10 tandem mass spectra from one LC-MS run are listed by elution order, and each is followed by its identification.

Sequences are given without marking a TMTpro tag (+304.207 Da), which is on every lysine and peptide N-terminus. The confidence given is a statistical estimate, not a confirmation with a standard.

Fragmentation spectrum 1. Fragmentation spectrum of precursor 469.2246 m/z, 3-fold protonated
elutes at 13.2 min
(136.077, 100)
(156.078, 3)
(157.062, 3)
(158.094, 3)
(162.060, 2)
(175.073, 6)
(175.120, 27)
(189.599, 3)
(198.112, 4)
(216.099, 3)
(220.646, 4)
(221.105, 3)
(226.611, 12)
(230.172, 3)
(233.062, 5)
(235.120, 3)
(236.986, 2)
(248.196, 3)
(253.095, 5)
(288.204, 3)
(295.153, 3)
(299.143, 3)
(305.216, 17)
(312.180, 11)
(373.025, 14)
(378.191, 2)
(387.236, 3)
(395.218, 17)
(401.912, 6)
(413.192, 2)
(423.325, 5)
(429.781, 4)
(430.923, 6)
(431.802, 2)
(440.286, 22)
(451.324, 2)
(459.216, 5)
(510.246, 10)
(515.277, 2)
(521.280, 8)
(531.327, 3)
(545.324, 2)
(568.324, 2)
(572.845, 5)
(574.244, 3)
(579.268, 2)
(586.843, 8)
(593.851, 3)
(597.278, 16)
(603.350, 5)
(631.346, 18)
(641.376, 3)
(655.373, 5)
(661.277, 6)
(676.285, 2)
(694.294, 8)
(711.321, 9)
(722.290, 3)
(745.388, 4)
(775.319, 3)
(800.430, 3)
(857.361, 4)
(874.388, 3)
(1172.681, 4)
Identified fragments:
175.120 → y1
312.180 → y2
459.216 → y3
574.244 → y4
661.277 → y5
775.319 → y6
631.346 → b2
745.388 → b3
158.094 → y1-NH3
295.153 → y2-NH3
395.218 → y3-CH4SO
510.246 → y4-CH4SO
597.278 → y5-CH4SO
711.321 → y6-CH4SO
874.388 → y7-CH4SO
440.286 → a1
603.350 → a2
136.077 → imm Y
305.216 → tag ion
Rank 1: YYNSDM[Oxidation]HR
Match confidence: 0.99
PTMs: oxidation on M6; Molecular formula: C54[13C]7H89N15[15N]2O19S; Explained intensity: 61%; Organism: Mus musculus; Measured neutral mass: 1404.652 Da

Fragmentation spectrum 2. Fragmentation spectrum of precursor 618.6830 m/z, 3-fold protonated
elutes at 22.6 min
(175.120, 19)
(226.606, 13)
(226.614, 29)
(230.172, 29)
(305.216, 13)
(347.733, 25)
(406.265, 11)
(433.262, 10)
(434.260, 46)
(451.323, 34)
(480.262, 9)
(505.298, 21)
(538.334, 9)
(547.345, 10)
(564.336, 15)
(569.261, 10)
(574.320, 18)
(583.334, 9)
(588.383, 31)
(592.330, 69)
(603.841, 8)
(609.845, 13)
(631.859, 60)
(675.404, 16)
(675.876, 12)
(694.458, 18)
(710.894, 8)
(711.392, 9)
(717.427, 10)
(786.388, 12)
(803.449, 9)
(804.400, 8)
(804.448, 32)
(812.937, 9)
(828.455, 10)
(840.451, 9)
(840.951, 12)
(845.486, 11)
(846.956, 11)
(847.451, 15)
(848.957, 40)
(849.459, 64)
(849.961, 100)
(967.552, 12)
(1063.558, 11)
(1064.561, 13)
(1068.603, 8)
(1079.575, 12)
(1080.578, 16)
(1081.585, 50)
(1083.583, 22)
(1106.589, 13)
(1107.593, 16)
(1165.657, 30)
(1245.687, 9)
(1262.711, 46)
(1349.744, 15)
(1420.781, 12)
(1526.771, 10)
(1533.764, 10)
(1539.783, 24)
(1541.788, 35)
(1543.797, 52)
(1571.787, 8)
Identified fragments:
175.120 → y1
694.458 → y3
347.733 → y3++
967.552 → y6
1068.603 → y7
1165.657 → y8
583.334 → y8++
1262.711 → y9
631.859 → y9++
1349.744 → y10
1420.781 → y11
710.894 → y11++
434.260 → b1
505.298 → b2
592.330 → b3
1245.687 → y9-NH3
574.320 → b3-H2O
406.265 → a1
564.336 → a3
569.261 → int. PPTSAD
305.216 → tag ion
711.392 → y11++ M+1
Rank 1: EASPPTSADKSR
Match confidence: 0.99
PTMs: only the fixed ones; Molecular formula: C66[13C]14H134N18[15N]4O27; Explained intensity: 36%; Organism: Mus musculus; Measured neutral mass: 1853.027 Da

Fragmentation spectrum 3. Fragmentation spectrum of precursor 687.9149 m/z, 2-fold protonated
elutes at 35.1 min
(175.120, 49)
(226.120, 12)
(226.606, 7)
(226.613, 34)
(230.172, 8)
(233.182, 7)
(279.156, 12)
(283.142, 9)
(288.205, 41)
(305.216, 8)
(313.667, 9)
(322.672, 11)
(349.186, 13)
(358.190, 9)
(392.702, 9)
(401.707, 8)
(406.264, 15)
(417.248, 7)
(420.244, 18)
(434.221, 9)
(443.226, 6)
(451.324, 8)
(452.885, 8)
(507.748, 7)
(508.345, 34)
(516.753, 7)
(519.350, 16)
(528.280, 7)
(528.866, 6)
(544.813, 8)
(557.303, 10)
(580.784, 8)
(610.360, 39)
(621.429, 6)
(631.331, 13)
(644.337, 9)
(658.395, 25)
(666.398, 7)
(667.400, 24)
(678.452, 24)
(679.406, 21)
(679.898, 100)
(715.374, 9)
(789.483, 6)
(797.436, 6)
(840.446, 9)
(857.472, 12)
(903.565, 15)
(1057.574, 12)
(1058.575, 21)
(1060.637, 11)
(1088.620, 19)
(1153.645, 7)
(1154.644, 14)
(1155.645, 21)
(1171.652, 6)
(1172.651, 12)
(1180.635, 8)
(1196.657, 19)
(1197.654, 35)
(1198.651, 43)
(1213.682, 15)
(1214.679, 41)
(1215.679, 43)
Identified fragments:
175.120 → y1
288.205 → y2
417.248 → y3
406.264 → b1
519.350 → b2
528.280 → y4-H2O
305.216 → tag ion
Rank 1: TIPGREELR
Match confidence: 0.90
PTMs: only the fixed ones; Molecular formula: C53[13C]7H104N16[15N]2O18; Explained intensity: 13%; Organism: Mus musculus; Measured neutral mass: 1373.815 Da

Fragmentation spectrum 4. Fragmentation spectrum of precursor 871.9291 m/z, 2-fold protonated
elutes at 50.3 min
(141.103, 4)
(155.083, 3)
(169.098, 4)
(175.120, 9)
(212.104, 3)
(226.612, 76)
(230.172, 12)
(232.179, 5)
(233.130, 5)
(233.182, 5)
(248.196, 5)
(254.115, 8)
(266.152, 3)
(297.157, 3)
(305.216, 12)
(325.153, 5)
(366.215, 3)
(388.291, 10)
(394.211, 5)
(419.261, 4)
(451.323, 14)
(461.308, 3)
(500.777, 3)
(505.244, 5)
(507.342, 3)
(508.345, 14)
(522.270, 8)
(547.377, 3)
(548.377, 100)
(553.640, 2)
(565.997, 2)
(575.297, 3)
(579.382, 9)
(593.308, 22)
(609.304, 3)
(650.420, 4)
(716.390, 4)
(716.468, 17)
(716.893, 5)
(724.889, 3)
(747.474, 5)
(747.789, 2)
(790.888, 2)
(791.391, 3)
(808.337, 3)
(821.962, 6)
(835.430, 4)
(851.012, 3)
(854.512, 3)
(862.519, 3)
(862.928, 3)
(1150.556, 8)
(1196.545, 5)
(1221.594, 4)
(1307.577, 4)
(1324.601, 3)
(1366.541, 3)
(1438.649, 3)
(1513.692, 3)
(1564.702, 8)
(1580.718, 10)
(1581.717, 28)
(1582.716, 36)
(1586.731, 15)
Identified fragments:
175.120 → y1
522.270 → y4
593.308 → y5
1196.545 → y11
1324.601 → y12
419.261 → b1
835.430 → b6
1150.556 → b8
1221.594 → b9
505.244 → y4-NH3
575.297 → y5-H2O
1307.577 → y12-NH3
862.928 → prec-H2O++
305.216 → tag ion
Rank 1: NQGGSSWEAPYSR
Match confidence: 0.90
PTMs: only the fixed ones; Molecular formula: C69[13C]7H112N20[15N]2O25; Explained intensity: 16%; Measured neutral mass: 1741.844 Da

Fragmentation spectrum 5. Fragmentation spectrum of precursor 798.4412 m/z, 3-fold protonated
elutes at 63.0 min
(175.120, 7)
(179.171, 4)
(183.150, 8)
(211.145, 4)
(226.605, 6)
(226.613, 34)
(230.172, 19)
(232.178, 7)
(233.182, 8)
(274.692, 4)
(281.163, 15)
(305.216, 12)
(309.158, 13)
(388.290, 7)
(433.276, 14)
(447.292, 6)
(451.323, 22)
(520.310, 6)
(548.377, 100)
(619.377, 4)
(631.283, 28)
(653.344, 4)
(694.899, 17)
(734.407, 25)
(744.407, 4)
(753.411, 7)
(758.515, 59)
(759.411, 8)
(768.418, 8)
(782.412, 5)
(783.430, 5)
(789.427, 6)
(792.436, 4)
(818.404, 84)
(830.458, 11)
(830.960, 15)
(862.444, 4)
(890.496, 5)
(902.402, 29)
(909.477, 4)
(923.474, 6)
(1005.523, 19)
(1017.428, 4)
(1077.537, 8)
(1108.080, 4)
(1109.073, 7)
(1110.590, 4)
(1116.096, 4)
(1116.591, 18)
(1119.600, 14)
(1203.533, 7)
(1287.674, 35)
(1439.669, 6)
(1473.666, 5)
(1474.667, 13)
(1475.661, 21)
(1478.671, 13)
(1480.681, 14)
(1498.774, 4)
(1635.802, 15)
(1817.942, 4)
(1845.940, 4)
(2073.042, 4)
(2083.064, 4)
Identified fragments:
451.323 → y1
548.377 → y2
274.692 → y2++
758.515 → y4
694.899 → y11++
830.458 → y14++
433.276 → b1
520.310 → b2
619.377 → b3
734.407 → b4
890.496 → b6
1005.523 → b7
653.344 → b10++
1635.802 → b14
818.404 → b14++
1845.940 → b16
923.474 → b16++
1287.674 → b10-H2O
1817.942 → a16
792.436 → prec-H2O+++
183.150 → int. PL-CO
211.145 → int. PL
305.216 → tag ion
830.960 → y14++ M+1
Rank 1: QSVDGVDSGRGTGDPLPK
Match confidence: 0.99
PTMs: only the fixed ones; Molecular formula: C89[13C]14H171N25[15N]4O35; Explained intensity: 55%; Organism: Mus musculus; Measured neutral mass: 2392.302 Da

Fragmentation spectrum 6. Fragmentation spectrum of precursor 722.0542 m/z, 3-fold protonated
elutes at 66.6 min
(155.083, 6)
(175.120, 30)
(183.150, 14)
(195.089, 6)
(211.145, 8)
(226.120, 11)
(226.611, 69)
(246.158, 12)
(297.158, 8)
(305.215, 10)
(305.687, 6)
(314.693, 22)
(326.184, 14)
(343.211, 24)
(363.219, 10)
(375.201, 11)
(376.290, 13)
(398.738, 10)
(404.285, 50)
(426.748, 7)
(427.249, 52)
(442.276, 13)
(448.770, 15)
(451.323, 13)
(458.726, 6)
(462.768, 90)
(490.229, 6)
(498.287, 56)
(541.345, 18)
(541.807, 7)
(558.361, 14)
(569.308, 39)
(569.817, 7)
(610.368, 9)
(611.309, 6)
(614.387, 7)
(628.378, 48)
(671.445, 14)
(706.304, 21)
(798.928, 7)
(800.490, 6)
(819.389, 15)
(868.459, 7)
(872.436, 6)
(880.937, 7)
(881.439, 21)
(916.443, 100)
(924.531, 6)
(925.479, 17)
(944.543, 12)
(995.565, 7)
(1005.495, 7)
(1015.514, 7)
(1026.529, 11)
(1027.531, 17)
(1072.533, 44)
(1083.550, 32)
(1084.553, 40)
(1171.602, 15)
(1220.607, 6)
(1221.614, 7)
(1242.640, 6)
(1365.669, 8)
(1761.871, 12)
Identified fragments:
175.120 → y1
246.158 → y2
343.211 → y3
569.308 → y5
868.459 → y8
925.479 → y9
1026.529 → y10
1083.550 → y11
1220.607 → y12
880.937 → y18++
404.285 → b1
558.361 → b3
671.445 → b4
800.490 → b5
944.543 → b7
569.817 → b9++
326.184 → y3-NH3
376.290 → a1
305.215 → tag ion
1084.553 → y11 M+1
1221.614 → y12 M+1
Rank 1: VPGIEGSHGTGGLEPEPAR
Match confidence: 0.99
PTMs: only the fixed ones; Molecular formula: C87[13C]7H151N25[15N]2O31; Explained intensity: 31%; Organism: Mus musculus; Measured neutral mass: 2163.141 Da

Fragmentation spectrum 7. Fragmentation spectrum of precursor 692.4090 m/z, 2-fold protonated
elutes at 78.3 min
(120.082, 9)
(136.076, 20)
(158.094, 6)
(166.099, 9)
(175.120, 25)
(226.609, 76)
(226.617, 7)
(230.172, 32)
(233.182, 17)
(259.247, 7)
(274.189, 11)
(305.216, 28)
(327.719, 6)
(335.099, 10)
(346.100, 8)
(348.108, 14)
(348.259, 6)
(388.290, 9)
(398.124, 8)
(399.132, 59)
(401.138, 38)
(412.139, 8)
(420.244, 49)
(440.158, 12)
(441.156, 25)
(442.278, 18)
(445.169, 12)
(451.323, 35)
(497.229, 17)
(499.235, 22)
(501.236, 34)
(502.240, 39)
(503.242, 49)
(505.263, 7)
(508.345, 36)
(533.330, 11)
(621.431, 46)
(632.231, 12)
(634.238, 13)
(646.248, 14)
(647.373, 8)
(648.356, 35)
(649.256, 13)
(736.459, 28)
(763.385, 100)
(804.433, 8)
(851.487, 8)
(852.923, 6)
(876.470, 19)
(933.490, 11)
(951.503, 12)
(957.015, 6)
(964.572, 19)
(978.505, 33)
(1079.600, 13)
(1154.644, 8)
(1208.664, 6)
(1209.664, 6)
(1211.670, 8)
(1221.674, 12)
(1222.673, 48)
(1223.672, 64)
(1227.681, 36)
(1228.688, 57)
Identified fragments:
451.323 → y1
508.345 → y2
621.431 → y3
736.459 → y4
851.487 → y5
964.572 → y6
420.244 → b1
533.330 → b2
648.356 → b3
763.385 → b4
876.470 → b5
933.490 → b6
305.216 → tag ion
Rank 1: DLDDLGK
Match confidence: 0.99
PTMs: only the fixed ones; Molecular formula: C48[13C]14H104N10[15N]4O20; Explained intensity: 30%; Organism: Mus musculus; Measured neutral mass: 1382.803 Da

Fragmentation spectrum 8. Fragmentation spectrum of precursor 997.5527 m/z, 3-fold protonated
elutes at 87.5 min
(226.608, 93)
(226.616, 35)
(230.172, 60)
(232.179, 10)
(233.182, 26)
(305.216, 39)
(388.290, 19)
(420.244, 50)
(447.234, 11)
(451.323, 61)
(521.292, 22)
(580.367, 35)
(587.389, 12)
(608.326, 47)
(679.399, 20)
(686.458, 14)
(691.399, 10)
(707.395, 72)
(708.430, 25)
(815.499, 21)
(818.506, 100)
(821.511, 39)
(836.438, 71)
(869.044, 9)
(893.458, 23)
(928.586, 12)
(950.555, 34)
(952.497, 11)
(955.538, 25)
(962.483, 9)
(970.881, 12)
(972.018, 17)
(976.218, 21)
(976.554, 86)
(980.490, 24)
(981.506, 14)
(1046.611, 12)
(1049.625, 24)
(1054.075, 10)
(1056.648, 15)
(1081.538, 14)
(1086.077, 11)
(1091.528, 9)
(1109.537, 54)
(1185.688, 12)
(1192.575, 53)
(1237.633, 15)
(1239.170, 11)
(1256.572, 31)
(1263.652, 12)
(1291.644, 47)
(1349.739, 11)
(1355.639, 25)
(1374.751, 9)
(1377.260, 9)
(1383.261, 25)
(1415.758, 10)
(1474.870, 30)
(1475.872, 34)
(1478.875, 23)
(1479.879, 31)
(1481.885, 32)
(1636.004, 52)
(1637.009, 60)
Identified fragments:
451.323 → y1
580.367 → y2
708.430 → y3
821.511 → y4
950.555 → y5
1049.625 → y6
1636.004 → y9
818.506 → y9++
420.244 → b1
521.292 → b2
608.326 → b3
707.395 → b4
836.438 → b5
893.458 → b6
980.490 → b7
1109.537 → b8
1256.572 → b9
1355.639 → b10
691.399 → y3-NH3
962.483 → b7-H2O
1091.528 → b8-H2O
1192.575 → b9-CH4SO
1291.644 → b10-CH4SO
679.399 → a4
952.497 → a7
1081.538 → a8
976.218 → prec-CH4SO+++
587.389 → int. PGK
686.458 → int. VPGK
815.499 → int. PGKVE
928.586 → int. PGKVEL
305.216 → tag ion
1637.009 → y9 M+1
Rank 1: DTSVEGSEM[Oxidation]VPGKVELQEK
Match confidence: 0.99
PTMs: oxidation on M9; Molecular formula: C110[13C]21H219N25[15N]6O44S; Explained intensity: 61%; Organism: Mus musculus; Measured neutral mass: 2989.636 Da

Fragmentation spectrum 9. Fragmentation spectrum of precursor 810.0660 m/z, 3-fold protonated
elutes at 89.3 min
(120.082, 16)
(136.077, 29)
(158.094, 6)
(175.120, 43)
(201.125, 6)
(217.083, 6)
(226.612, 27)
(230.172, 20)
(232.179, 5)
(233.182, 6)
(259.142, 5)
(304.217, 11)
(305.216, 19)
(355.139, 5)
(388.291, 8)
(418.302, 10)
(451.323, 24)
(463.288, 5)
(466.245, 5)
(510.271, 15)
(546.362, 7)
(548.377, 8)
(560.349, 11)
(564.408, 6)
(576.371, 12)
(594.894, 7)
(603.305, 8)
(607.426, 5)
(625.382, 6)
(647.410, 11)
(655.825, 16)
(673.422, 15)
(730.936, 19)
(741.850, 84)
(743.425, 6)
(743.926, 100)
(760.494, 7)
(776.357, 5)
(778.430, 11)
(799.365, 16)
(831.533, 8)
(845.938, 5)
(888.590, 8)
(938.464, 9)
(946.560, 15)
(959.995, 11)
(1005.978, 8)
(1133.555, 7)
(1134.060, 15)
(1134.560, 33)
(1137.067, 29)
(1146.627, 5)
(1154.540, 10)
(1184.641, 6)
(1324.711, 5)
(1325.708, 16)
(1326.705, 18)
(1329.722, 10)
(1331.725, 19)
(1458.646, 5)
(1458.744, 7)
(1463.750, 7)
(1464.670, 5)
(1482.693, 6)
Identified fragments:
175.120 → y1
466.245 → y4
603.305 → y5
463.288 → b2
576.371 → b3
158.094 → y1-NH3
548.377 → a3
120.082 → imm F
136.077 → imm Y
305.216 → tag ion
Rank 1: SALLDGDTQNYDLDHGFSR
Match confidence: 0.90
PTMs: only the fixed ones; Molecular formula: C98[13C]7H159N27[15N]2O37; Explained intensity: 17%; Organism: Mus musculus; Measured neutral mass: 2427.176 Da

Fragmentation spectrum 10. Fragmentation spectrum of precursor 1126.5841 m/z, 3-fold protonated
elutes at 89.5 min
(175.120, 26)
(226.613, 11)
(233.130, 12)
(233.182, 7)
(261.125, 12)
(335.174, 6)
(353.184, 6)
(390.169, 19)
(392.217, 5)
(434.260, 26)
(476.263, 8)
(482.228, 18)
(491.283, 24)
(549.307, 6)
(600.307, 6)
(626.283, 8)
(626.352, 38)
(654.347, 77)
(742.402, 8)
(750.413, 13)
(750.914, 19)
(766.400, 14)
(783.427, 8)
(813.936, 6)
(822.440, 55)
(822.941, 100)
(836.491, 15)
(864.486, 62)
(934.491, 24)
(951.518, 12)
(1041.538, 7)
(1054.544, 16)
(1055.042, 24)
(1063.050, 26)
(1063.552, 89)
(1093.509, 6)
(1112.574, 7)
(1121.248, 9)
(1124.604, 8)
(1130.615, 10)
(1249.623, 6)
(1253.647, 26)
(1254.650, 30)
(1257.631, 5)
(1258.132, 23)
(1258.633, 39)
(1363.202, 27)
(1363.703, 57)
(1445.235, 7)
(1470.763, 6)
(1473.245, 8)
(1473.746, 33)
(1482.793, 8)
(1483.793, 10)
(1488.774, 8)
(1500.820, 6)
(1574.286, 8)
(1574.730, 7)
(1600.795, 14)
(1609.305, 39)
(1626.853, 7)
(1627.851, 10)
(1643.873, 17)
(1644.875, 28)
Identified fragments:
175.120 → y1
783.427 → y8
392.217 → y8++
951.518 → y10
476.263 → y10++
750.413 → y16++
1643.873 → y18
822.440 → y18++
1063.050 → y23++
1257.631 → y26++
434.260 → b1
491.283 → b2
654.347 → b3
864.486 → b5
1124.604 → b7
1253.647 → b8
335.174 → y7-NH3++
766.400 → y8-NH3
934.491 → y10-NH3
1130.615 → y12-NH3
1482.793 → y16-NH3
1626.853 → y18-NH3
1054.544 → y23-NH3++
626.352 → a3
836.491 → a5
233.130 → int. YP-CO
261.125 → int. YP
353.184 → int. PGPT
390.169 → int. PYE
482.228 → int. PPATD
549.307 → int. PGPTPV
600.307 → int. PLPYE
750.914 → y16++ M+1
822.941 → y18++ M+1
1055.042 → y23-NH3++ M+1
1254.650 → b8 M+1
1483.793 → y16-NH3 M+1
1627.851 → y18-NH3 M+1
1644.875 → y18 M+1
Rank 1: EGYPLPYEPPATDGSPGPTPVPAPGPGSGRR
Match confidence: 0.90
PTMs: only the fixed ones; Molecular formula: C145[13C]7H230N38[15N]2O47; Explained intensity: 65%; Organism: Mus musculus; Measured neutral mass: 3376.730 Da

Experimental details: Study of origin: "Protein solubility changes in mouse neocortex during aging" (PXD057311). The sample derives from Mus musculus. The study examines how protein solubility changes in mouse neocortex during aging, profiling the insoluble proteome (insolubilome) as a readout of proteostasis. Neocortex tissue fractions from mice of different ages were labelled with 18-plex TMT, pooled and fractionated, so every run contains all conditions. Neocortex tissue fractions run on short gels, in-gel trypsin digestion, TMT 18-plex labelling, pooling, basic pH reverse phase fractionation, nano C18 LC-MS/MS (90 min gradient) in data-dependent HCD mode on an Orbitrap. Experimental condition: run type: fraction series; material: neocortex; fraction: basic pH fraction 54. Peptides were produced with trypsin as the protease. Setup: Orbitrap Exploris 480, HCD.